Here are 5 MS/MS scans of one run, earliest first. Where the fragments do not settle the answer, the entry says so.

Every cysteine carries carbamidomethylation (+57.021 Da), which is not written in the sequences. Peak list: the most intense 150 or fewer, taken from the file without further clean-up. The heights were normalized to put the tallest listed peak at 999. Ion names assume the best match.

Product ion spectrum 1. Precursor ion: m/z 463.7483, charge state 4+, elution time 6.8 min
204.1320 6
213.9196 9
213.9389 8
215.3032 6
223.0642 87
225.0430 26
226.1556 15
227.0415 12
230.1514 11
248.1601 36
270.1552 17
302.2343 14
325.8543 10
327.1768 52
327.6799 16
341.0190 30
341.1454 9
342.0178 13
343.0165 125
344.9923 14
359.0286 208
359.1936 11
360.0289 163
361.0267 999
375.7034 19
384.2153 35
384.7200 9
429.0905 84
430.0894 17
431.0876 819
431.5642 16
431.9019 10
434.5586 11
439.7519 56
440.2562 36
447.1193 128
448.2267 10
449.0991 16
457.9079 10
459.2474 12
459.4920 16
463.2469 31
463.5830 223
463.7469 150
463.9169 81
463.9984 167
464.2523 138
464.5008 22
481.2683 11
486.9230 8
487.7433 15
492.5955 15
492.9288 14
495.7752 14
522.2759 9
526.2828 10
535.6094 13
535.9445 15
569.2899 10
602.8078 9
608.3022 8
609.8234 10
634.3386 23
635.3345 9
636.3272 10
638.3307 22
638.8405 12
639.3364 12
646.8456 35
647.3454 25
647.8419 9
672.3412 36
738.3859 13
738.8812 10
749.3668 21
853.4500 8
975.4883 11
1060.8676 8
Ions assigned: 248.1601 = y2 +TK; 634.3386 = y5 +GK[Lactyl]E; 749.3668 = y6 +D; 487.7433 = y8 2+ +PQ; 270.1552 = b4 2+; 327.1768 = b5 2+ +N; 375.7034 = b6 2+ +P; 439.7519 = b7 2+ +K; 325.8543 = b8 3+ +P; 609.8234 = b10 2+ +QD; 638.3307 = b11 2+ +G; 738.3859 = b12 2+ +K[Lactyl]; 492.5955 = b12 3+; 535.6094 = b13 3+ +E; 569.2899 = b14 3+ +T; 230.1514 = y2-H2O; 359.1936 = y3-H2O; 522.2759 = b4-NH3; 459.2474 = precursor-H2O 4+; 459.4920 = precursor-NH3 4+; 463.7469 = precursor 4+; 327.6799 = b5 2+ M+1; 440.2562 = b7 2+ M+1; 463.9984 = precursor 4+ M+1; 464.2523 = precursor 4+ M+2; 464.5008 = precursor 4+ M+3; 492.9288 = b12 3+ M+1; 535.9445 = b13 3+ M+1; 738.8812 = b12 2+ M+1
Rank 1: RRPENPKPQDGK[Lactyl]ETK, 40%

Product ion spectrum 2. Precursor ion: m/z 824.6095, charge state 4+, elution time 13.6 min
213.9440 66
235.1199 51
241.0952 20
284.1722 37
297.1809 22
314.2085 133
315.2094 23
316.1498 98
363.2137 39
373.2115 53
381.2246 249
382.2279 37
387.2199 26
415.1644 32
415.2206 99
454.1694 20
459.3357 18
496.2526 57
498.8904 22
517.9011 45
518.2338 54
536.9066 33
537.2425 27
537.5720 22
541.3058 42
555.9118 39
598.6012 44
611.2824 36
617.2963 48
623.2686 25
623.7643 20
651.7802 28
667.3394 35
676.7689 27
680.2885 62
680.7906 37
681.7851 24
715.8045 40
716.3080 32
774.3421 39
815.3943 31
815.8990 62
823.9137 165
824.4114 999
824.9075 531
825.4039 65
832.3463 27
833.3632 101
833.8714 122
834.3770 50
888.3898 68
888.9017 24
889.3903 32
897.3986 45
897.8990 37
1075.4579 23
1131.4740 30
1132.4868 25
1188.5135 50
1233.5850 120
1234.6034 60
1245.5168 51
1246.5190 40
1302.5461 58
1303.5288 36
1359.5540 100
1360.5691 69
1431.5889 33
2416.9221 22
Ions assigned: 284.1722 = y2 +HK; 381.2246 = y3 +P; 496.2526 = y4 +D; 611.2824 = y5 +D; 774.3421 = y6 +Y; 888.3898 = y7 +N; 1131.4740 = y10 +GGE; 1188.5135 = y11 +G; 1245.5168 = y12 +G; 623.2686 = y12 2+; 1302.5461 = y13 +G; 651.7802 = y13 2+; 1359.5540 = y14 +G; 680.2885 = y14 2+; 715.8045 = y15 2+ +A; 314.2085 = b2 +LK[Lactyl]; 498.8904 = b16 3+; 517.9011 = b17 3+ +G; 536.9066 = b18 3+ +G; 833.3632 = b19 2+ +G; 555.9118 = b19 3+; 897.3986 = b21 2+ +AG; 598.6012 = b21 3+; 363.2137 = y3-H2O; 1431.5889 = y34-H2O 2+; 297.1809 = b2-NH3; 235.1199 = internal PH; 315.2094 = b2 M+1; 382.2279 = y3 M+1; 518.2338 = b17 3+ M+1; 537.2425 = b18 3+ M+1; 537.5720 = b18 3+ M+2; 623.7643 = y12 2+ M+1; 680.7906 = y14 2+ M+1; 716.3080 = y15 2+ M+1; 833.8714 = b19 2+ M+1; 834.3770 = b19 2+ M+2; 889.3903 = y7 M+1; 897.8990 = b21 2+ M+1; 1132.4868 = y10 M+1; 1246.5190 = y12 M+1; 1360.5691 = y14 M+1
Rank 1: LK[Lactyl]TDNAGDQHGGGGGGGGGAGAAGGGGGGENYDDPHK as its M+1 isotope, 90%
Elemental formula: C131H196N46O55
Calculated mass: 3293.3954 Da
Protein: Heterogeneous nuclear ribonucleoprotein L (HNRNPL, P14866)
Species: Homo sapiens
Order not fixed by the main ion series: L1-K2, T3-G16, A20-G21, G28-E30, H36-K37

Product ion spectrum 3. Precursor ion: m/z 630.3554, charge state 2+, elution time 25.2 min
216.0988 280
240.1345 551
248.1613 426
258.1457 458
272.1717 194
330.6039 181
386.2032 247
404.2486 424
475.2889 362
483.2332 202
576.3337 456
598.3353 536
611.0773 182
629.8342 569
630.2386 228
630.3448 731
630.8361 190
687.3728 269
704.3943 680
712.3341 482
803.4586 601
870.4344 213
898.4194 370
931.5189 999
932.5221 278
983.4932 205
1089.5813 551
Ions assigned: 404.2486 = y3 +GK[Lactyl]K; 475.2889 = y4 +A; 576.3337 = y5 +T; 704.3943 = y6 +Q; 803.4586 = y7 +V; 931.5189 = y9 +GA; 1089.5813 = y11 +SA; 258.1457 = b3 +GIS; 386.2032 = b5 +AG; 687.3728 = y6-NH3; 240.1345 = b3-H2O; 216.0988 = internal SAG; 932.5221 = y9 M+1
Rank 1: GISAGAVQTAGK[Lactyl]K, 70%

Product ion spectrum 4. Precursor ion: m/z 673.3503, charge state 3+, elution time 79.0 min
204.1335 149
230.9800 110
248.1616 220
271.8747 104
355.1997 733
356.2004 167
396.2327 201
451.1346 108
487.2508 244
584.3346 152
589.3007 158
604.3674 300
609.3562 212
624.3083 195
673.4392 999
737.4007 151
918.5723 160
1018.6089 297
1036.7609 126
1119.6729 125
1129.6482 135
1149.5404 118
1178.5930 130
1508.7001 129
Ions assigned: 204.1335 = y2 +GK; 487.2508 = y5 +GPE; 624.3083 = y6 +H; 737.4007 = y7 +I; 589.3007 = y11 2+; 355.1997 = b3 +GPK[Lactyl]; 356.2004 = b3 M+1
Rank 1: GPK[Lactyl]VGIDTPDIDIHGPEGK as its M+1 isotope, 40%

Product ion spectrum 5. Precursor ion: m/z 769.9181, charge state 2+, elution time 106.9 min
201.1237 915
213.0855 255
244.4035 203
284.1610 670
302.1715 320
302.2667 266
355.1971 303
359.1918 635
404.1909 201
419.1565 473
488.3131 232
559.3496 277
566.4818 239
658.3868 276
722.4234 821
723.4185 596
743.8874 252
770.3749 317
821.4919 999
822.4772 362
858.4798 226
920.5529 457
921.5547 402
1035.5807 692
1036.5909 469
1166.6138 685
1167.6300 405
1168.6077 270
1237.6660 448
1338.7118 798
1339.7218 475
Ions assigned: 488.3131 = y3 +LK[Lactyl]R; 559.3496 = y4 +A; 722.4234 = y5 +Y; 821.4919 = y6 +V; 920.5529 = y7 +V; 1035.5807 = y8 +D; 1166.6138 = y9 +M; 1237.6660 = y10 +A; 1338.7118 = y11 +T; 201.1237 = b2 +TV; 302.1715 = b3 +T; 284.1610 = b3-H2O; 355.1971 = b4-H2O; 921.5547 = y7 M+1; 1036.5909 = y8 M+1; 1339.7218 = y11 M+1
Rank 1: TVTAMDVVYALK[Lactyl]R, 75%

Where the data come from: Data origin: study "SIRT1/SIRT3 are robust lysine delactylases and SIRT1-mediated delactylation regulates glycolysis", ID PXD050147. Sample from Homo sapiens. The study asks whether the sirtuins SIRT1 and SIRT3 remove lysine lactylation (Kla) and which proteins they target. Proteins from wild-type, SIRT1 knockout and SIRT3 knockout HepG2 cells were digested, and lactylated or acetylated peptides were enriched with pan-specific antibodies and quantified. Sample conditions: strain: HepG2; material: cells; health: hepatoblastoma; genotype: SIRT1 knockout; extract: lysine lactylation peptide enrichment (pan anti-Kla). The protease here was trypsin. Instrument and fragmentation method: Q Exactive HF, HCD.